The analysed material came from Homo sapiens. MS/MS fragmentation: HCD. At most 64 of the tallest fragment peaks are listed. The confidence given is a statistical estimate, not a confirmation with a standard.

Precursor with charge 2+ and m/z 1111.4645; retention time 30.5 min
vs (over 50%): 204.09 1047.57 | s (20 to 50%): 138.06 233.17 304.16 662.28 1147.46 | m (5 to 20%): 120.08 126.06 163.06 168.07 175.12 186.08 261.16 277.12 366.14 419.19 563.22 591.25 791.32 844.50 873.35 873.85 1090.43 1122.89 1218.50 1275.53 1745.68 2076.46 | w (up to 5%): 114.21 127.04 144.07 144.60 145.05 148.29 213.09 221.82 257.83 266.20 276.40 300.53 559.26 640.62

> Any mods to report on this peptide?
No modification to report.

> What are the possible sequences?
IFESPDGGGSGAGPSDEAGDDER (99%)

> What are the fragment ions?
120.08 [imm. F] | 175.12 [y1] | 233.17 [a2] | 261.16 [b2] | 304.16 [y2] | 419.19 [y3] | 591.25 [y5] | 662.28 [y6] | 791.32 [y7] | 873.35 [y19(2+)] | 873.85 [y19(2+) isotope] | 1090.43 [y10] | 1147.46 [y11] | 1218.50 [y12] | 1275.53 [y13] | 1745.68 [y19]

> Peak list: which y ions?
y1, y2, y3, y5, y6, y7, y10, y11, y12, y13 and y19.

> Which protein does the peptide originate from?
Voltage-gated potassium channel KCNC4 (KCNC4, Q03721), residues 160 to 182.